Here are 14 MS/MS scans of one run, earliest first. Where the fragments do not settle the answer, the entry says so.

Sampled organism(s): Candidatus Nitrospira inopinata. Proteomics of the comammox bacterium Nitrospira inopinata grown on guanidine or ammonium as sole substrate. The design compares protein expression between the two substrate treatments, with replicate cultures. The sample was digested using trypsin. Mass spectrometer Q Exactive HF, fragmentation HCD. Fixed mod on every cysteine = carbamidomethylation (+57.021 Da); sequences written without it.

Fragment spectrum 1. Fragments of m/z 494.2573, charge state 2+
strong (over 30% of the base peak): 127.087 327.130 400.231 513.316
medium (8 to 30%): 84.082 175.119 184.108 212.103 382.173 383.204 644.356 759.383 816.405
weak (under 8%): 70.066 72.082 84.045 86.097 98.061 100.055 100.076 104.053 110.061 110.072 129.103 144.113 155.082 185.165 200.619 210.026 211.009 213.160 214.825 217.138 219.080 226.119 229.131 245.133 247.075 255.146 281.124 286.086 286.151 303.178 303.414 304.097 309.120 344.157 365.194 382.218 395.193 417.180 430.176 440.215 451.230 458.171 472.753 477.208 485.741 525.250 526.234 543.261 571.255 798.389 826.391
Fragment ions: y3 400.23, b3-NH3 327.13, y4 513.32, y7 816.41, y5 644.36, immonium K-NH3 84.08, y6 759.38, y1 175.12, b2-NH3 212.10, y3-NH3 383.20, immonium L/I 86.10, immonium M 104.05, a1 144.11, DM internal 247.08, GDM internal 304.10, b3 344.16, DM-CO internal 219.08, b4-NH3 458.17, ML-CO internal 217.14, b5-NH3 571.26, y2 303.18, immonium P 70.07, PQ internal 226.12, y3-H2O 382.22, GDML internal 417.18, ML internal 245.13, b2 229.13, precursor-NH3++ 485.74, immonium Q-NH3 84.05, y7-H2O 798.39, y2-NH3 286.15
Rank 1: (+43.01)-KGDMLPQR
Probability correct: 70%
Other possibilities: K(+43.01)GDMLPQR, 20%
These differ only in where the modification sits.
Protein: Plastocyanin-like domain-containing protein (NITINOP_0723, A0A0S4KVS0)

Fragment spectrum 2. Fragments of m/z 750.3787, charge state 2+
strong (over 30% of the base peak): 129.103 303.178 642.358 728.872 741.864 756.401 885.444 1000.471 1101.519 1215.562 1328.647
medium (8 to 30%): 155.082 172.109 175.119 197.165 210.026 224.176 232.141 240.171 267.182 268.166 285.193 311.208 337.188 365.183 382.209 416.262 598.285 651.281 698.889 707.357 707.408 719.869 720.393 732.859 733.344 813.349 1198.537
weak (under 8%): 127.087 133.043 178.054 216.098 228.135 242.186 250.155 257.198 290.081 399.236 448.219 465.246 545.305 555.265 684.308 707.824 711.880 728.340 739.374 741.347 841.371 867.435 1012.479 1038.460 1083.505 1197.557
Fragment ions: y6 642.36, y11 1215.56, precursor-NH3++ 741.86, y10 1101.52, y9 1000.47, y8 885.44, y12 1328.65, y3 303.18, y7 756.40, y1 175.12, y4 416.26, y2 232.14, b2-H2O 267.18, b2 285.19, y11-NH3 1198.54, b3-NH3 382.21, b2-NH3 268.17, b5-NH3 598.29, b1 172.11, y8-H2O 867.44, a2 257.20, b7-NH3 841.37, LN internal 228.14, y7-NH3 739.37, y5 545.31, NT internal 216.10, b3 399.24, y10-H2O 1083.51
Rank 1: (+43.01)-KLNTDENPEIAGR
Probability correct: 85%
Bond coverage: 12 of 12; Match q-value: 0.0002; Protein: Thioredoxin (trxA, A0A0S4KWN0); Order not shown by the fragments: none

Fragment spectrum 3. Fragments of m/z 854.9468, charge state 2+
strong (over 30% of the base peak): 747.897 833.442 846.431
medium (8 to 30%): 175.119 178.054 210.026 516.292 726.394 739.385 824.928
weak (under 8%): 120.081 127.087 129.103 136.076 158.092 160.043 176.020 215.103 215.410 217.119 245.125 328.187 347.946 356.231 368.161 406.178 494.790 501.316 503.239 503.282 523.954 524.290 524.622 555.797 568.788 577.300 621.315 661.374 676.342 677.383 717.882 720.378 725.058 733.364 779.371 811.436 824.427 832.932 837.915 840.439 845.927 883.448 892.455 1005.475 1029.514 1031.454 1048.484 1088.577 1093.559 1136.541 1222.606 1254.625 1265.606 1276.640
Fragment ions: precursor-NH3++ 846.43, y12++ 747.90, y1 175.12, y12-NH3++ 739.39, y9++ 577.30, b3 328.19, immonium Y 136.08, y5 621.32, y7 883.45, y10-NH3 1265.61, y9-NH3++ 568.79, b11 1276.64, y6 720.38, b2 215.10, b9 1088.58, y2-NH3 245.13, y1-NH3 158.09
Rank 1: VDLVENRYVGMK(+43.01)SR
Probability correct: 90%
Bond coverage: 8 of 13; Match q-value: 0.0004; Protein: Argininosuccinate synthase (argG, A0A0S4KP38); Order not shown by the fragments: V1-D2, V4-E5, N6-R7, G10-M11, K12-S13

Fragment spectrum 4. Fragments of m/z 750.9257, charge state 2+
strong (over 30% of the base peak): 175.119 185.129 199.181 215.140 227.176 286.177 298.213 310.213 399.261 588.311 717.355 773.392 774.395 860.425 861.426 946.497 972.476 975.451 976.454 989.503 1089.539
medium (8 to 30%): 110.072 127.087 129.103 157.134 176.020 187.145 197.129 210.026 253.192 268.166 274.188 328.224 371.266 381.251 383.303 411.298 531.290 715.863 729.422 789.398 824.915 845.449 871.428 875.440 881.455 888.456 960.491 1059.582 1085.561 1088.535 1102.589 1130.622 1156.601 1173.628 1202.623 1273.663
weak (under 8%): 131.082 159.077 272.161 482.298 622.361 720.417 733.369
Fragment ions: LAL internal 298.21, y7 717.36, y6 588.31, b3-H2O 310.21, y9 989.50, y9-NH3 972.48, y1 175.12, b2 215.14, b4 399.26, TLA internal 286.18, y10-NH3 1085.56, y2 274.19, b2-H2O 197.13, y10 1102.59, y8 888.46, a2 187.15, y8-NH3 871.43, b4-H2O 381.25, y11-NH3 1156.60, b3 328.22, y11 1173.63, a4 371.27, TLA-H2O internal 268.17, y5 531.29
Rank 1: LTLALTK(+43.01)EGGAEVR
Probability correct: 90%
Bond coverage: 10 of 13; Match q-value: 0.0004; Protein: Uncharacterized protein (NITINOP_0677, A0A0S4KTF0); Order not shown by the fragments: L1-T2, G10-E12

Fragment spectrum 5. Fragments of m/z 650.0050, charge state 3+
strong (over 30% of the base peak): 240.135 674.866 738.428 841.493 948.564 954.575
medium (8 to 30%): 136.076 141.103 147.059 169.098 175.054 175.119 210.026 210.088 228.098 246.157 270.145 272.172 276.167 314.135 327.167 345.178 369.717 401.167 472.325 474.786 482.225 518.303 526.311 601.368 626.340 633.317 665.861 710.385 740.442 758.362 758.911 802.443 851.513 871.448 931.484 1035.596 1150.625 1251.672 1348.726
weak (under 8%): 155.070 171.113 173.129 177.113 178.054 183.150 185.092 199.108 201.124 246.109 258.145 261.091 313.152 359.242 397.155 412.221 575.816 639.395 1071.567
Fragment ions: y12++ 674.87, y6 738.43, y8 948.56, y1 175.12, y5 601.37, y6++ 369.72, y14++ 758.91, y9++ 518.30, y9 1035.60, y13++ 710.39, y4 472.33, y12 1348.73, PTD internal 314.14, y12-H2O++ 665.86, y8++ 474.79, PA-CO internal 141.10, APT internal 270.15, PA internal 169.10, y11++ 626.34, y7 851.51, y10 1150.63, y11 1251.67, PTDS internal 401.17, PAPTD internal 482.23, y2 246.16, y10++ 575.82, y3 359.24, PT-CO internal 171.11, PT internal 199.11, b2 261.09, SP internal 185.09
Rank 1: MEK(+43.01)PAPTDSPIHELLAR
Probability correct: 80%
Other possibilities: (+43.01)-MEKPAPTDSPIHELLAR, 10%
These differ only in where the modification sits.
Protein: Nitroreductase (NITINOP_0163, A0A0S4KL71)

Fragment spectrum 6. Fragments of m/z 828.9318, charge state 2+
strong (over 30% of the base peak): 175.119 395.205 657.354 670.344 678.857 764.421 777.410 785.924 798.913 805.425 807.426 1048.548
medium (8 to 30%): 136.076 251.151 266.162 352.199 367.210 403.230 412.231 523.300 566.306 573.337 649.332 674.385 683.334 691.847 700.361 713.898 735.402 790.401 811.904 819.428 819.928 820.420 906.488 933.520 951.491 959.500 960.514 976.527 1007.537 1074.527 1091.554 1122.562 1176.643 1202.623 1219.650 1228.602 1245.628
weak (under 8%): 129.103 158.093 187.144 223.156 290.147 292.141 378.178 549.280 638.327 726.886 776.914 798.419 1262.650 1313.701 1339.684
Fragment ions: y1 175.12, precursor-NH3++ 819.93, precursor-H2O++ 819.43, y7 906.49, y8 1007.54, b5 649.33, y9 1122.56, immonium Y 136.08, b8 960.51, y4 549.28, y1-NH3 158.09
Rank 1: YTLRDTPIFTCIR as its M+1 isotope
Probability correct: 75%

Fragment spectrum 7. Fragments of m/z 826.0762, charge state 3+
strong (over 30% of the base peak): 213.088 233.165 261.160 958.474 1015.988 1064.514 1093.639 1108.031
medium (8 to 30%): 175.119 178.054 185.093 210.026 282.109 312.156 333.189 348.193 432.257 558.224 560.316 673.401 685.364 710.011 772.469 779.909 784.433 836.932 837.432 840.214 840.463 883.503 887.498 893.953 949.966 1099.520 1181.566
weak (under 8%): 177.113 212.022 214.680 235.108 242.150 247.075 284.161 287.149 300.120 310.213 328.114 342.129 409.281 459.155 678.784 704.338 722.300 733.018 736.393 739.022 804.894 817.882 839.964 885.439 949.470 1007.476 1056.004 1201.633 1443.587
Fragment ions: y19++ 1108.03, y18++ 1064.51, a2 233.17, y16++ 958.47, PD internal 213.09, y17++ 1015.99, b2 261.16, y7 772.47, y15++ 893.95, y18+++ 710.01, y6 673.40, y5 560.32, y14++ M+1 837.43, y8 887.50, y13++ 779.91, y20++ 1181.57, y1 175.12, y19-NH3++ 1099.52, b3 348.19, y14++ 836.93, y16-NH3++ 949.97, y4 432.26, SPD-H2O internal 282.11, SP internal 185.09, y3 333.19, y18-NH3++ 1056.00, y17-NH3++ 1007.48, y16-H2O++ 949.47, FS internal 235.11, y15-NH3++ 885.44, SPD internal 300.12, y12++ 736.39, y10 1201.63, y19+++ 739.02, PDE internal 342.13, LQ internal 242.15
Rank 1: LFSPDENNSNRWQDVLQVTGR as its M+1 isotope
Probability correct: 99%
Bond coverage: 17 of 20; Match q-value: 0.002; Protein: Probable phosphoketolase (NITINOP_0707, A0A0S4KVN5); Order not shown by the fragments: N10-R11, W12-Q13, T19-G20

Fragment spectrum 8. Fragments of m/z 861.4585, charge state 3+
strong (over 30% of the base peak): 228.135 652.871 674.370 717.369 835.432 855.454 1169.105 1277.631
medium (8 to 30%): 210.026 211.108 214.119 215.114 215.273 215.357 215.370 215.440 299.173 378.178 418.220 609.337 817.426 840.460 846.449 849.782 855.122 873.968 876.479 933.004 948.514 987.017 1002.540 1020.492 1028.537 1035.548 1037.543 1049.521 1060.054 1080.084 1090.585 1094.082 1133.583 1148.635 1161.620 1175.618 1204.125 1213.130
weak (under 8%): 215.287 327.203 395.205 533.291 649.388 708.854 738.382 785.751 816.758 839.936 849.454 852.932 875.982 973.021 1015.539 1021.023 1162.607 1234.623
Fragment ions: y11++ 652.87, y7 835.43, precursor-NH3+++ 855.45, b11 1277.63, b6 717.37, y20-NH3++ 1169.11, b2 228.14, b17++ 987.02, y5 609.34, b18++ 1037.54, y10 1148.64, precursor-H2O+++ 855.12, y9 1035.55, y19-NH3++ 1133.58, b19++ 1094.08, y16++ 933.00, y3-NH3 378.18, b15++ 873.97, y14++ 840.46, y8 948.51, b21++ 1204.13, b3 299.17, y18-NH3++ 1060.05, b18-H2O++ 1028.54, b14++ 817.43, y7++ 418.22, b20++ 1175.62, b9 1049.52, b2-NH3 211.11, y15++ M+1 876.48, y2-NH3 215.11, y17-NH3++ 1002.54, b12-NH3++ 708.85, b10 1162.61, y6 738.38, y15++ 875.98, y3 395.21
Rank 1: VQAFDRNAFLDRLSLPETIYGR as its M+1 isotope
Probability correct: 99%
Bond coverage: 18 of 21; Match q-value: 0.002; Protein: Uncharacterized protein (NITINOP_2473, A0A0S4KTS7); Order not shown by the fragments: V1-Q2, F4-R6

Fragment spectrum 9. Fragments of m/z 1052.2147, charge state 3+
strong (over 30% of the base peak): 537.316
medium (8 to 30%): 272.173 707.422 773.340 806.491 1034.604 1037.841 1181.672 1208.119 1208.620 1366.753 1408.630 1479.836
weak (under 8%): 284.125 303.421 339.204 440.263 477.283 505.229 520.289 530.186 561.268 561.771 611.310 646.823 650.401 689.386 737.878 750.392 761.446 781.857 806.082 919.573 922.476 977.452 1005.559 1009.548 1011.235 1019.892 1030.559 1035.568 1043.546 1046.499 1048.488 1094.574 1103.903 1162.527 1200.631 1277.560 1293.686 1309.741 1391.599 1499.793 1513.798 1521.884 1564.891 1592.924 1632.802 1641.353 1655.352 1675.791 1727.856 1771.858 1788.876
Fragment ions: no ion series assigned
Rank 1: unknown

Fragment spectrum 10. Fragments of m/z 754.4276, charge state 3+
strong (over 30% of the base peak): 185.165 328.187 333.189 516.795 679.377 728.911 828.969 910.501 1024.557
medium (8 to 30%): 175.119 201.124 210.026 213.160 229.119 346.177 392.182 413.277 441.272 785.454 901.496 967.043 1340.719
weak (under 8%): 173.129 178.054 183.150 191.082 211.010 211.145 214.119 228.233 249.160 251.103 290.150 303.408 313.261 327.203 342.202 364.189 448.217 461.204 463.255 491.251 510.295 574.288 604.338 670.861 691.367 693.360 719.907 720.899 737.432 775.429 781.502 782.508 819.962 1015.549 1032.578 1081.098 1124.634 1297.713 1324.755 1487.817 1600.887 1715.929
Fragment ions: y15++ 828.97, y18++ 1024.56, y16++ 910.50, b3 328.19, a2 185.17, y3 333.19, y12++ 679.38, y13++ 728.91, y9++ 516.80, y17++ 967.04, b2 213.16, y14++ 785.45, y12-NH3 1340.72, y1 175.12, ID internal 229.12, SI internal 201.12, LYS-H2O internal 346.18, DLY internal 392.18, y16-H2O++ 901.50, b4 441.27, a4 413.28, IDL internal 342.20, y9-NH3 1015.55, LYS internal 364.19, y12-NH3++ 670.86, y19++ 1081.10, YSIV internal 463.26, y9 1032.58, y7 775.43, b5 604.34, PI-CO internal 183.15, YS internal 251.10, y4 448.22, PI internal 211.15, b6 691.37, y13-H2O++ 719.91, SI-CO internal 173.13, y15-H2O++ 819.96
Rank 1: VIDLYSIVPIDRTTLLDSAR as its M+1 isotope
Probability correct: 99%
Bond coverage: 13 of 19; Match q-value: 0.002; Protein: Transketolase (tktA, A0A0S4KS21); Order not shown by the fragments: P9-D11, R12-T13, T14-L16, S18-A19

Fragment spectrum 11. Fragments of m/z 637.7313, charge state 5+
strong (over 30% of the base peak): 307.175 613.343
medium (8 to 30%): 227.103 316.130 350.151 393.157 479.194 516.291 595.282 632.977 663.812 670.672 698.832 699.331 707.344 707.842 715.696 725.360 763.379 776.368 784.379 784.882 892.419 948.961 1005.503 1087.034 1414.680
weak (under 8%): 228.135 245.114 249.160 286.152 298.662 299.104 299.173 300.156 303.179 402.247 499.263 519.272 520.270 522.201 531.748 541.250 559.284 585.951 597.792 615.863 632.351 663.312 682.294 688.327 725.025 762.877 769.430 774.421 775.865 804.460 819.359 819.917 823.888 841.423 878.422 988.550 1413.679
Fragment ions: y5 613.34, y5++ 307.18, b16+++ 595.28, b17+++ 632.98, b18+++ 670.67, y4 516.29, b16++ 892.42, b17++ 948.96, b19+++ M+1 725.36, b18++ 1005.50, b19++ 1087.03, b19+++ 725.03, y3 402.25, y5-NH3++ 298.66, VQ internal 228.14, LEG internal 300.16, b5 559.28, y4-NH3 499.26, b15++ 823.89, b6 688.33, y7 769.43, y2 303.18, y2-NH3 286.15, b12++ 682.29, b9++ 531.75
Rank 1: SRSIDEMKDADDLIGHILYLEGVPNVQR as its M+1 isotope
Probability correct: 99%
Bond coverage: 14 of 27; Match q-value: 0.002; Protein: Bacterioferritin (bfr, A0A0S4KQW1); Order not shown by the fragments: S1-D5, M7-D9, A10-D12, L13-G15, L20-E21, G22-V23, Q27-R28

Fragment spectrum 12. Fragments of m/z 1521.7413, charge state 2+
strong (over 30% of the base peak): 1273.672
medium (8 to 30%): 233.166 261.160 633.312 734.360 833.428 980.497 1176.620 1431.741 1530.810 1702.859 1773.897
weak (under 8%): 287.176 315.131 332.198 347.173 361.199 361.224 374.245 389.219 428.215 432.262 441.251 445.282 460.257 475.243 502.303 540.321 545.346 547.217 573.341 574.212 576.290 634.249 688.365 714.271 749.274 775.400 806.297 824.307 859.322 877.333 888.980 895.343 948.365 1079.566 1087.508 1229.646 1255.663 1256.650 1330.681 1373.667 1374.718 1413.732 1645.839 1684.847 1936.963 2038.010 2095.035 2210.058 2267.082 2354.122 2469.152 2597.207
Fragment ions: y11 1273.67, y13 1431.74, y6 734.36, y8 980.50, y16 1702.86, y14 1530.81, y5 633.31, b2 261.16, y7 833.43, y17 1773.90, y10 1176.62, a2 233.17, y12 1374.72, y20 2095.04, y11-NH3 1256.65, b3 374.25, y18 1936.96, y2 361.20, y3 475.24, y15 1645.84, AGAD internal 315.13, y11-H2O 1255.66, y21 2210.06, y22 2267.08, y4 576.29, y19 2038.01, y23 2354.12, PPVFV internal 540.32, y13-H2O 1413.73, b4 445.28, b7 688.37, b6 573.34, PPVF internal 441.25, y24 2469.15, b8 775.40, b12-H2O 1087.51, y9 1079.57, b5 502.30, y26 2597.21, a6 545.35, y16-H2O 1684.85
Rank 1: FIIAGADSGN(+0.98)GTYAGDVGTPPVFVTGTNWR as its M+1 isotope
Probability correct: 90%
Bond coverage: 27 of 29; Protein: Uncharacterized protein (NITINOP_1582, A0A0S4KTC6); Order not shown by the fragments: F1-I2, W29-R30

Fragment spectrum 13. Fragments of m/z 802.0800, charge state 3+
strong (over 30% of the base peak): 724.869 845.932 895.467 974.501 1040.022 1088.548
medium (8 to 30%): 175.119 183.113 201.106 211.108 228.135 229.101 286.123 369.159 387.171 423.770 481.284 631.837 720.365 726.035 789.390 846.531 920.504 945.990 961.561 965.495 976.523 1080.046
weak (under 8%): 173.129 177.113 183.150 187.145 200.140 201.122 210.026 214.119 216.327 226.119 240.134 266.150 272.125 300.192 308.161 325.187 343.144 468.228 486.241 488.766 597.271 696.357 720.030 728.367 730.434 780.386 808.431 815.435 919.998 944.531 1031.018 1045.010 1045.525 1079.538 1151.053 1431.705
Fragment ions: y17++ 974.50, y19++ 1088.55, y14++ 845.93, y12++ 724.87, y18++ 1040.02, y15++ 895.47, PM-CO internal 201.11, y13++ 789.39, b2 228.14, y1 175.12, y16++ 945.99, TV-H2O internal 183.11, y19+++ 726.04, y7 846.53, PM internal 229.10, y8++ 481.28, b2-NH3 211.11, PMG internal 286.12, y8 961.56, y19-H2O++ M+1 1080.05, PMGT internal 387.17, y17-H2O++ 965.50, y10++ 631.84, y7++ 423.77, TV internal 201.12, TV-CO internal 173.13, y13-H2O++ 780.39, y19-H2O++ 1079.54, y18-H2O++ 1031.02, a2 200.14, y12-NH3 1431.71, y6-NH3 730.43, y11++ 696.36, PMGTV internal 486.24, b3-NH3 308.16, b3 325.19, NPM internal 343.14, b6-NH3 597.27, y8-NH3 944.53
Rank 1: LNPMGTVLEGEWDDVFAVVRR as its M+1 isotope
Probability correct: 99%
Bond coverage: 13 of 20; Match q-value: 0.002; Protein: Thiamine-binding protein domain-containing protein (NITINOP_2886, A0A0S4L1H6); Order not shown by the fragments: L1-N2, W12-D13, V15-R20

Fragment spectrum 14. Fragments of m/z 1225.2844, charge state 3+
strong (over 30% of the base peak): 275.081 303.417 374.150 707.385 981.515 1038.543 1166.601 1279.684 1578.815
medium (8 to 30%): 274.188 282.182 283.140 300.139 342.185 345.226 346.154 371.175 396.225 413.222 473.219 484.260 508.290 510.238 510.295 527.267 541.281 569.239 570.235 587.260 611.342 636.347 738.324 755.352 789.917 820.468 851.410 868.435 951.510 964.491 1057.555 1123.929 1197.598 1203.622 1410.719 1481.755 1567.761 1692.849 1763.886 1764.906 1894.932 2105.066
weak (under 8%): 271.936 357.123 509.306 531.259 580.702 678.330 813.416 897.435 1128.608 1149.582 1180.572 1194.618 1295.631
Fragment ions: y14 1578.82, b3 374.15, y9 1038.54, y10 1166.60, y11 1279.68, y6 707.39, b2 275.08, b9 981.52, b5 587.26, y19 2105.07, y5 636.35, y12 1410.72, y4 508.29, y7 820.47, y15 1692.85, y3 345.23, PLMAN internal 527.27, b8 868.44, APLM internal 413.22, PMA internal 300.14, b4 473.22, y8 951.51, y2 274.19, y14++ 789.92, b11 1197.60, y16 1763.89, b8-NH3 851.41, b15 1567.76, y13 1481.76, PLM internal 342.19, b9-NH3 964.49, b7-NH3 738.32, b7 755.35, PAMLQ internal 541.28, NPA internal 283.14, PMAA internal 371.18, PAL internal 282.18, NPAL internal 396.23, a3 346.15, y17 1894.93, b5-NH3 570.24, PALIDT internal 611.34, PALID internal 510.30, y10-NH3 1149.58, b3-NH3 357.12, b11-NH3 1180.57
Rank 1: CNVVNPALIDTPMAAPLMANPAMLQSMLAQYAVR as its M+2 isotope
Probability correct: 99%
Bond coverage: 25 of 33; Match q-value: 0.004; Protein: 2-(R)-hydroxypropyl-CoM dehydrogenase (xecD, A0A0S4KPC8); Order not shown by the fragments: C1-N2, P6-A7, D10-T11, P12-A15, P16-L17, V33-R34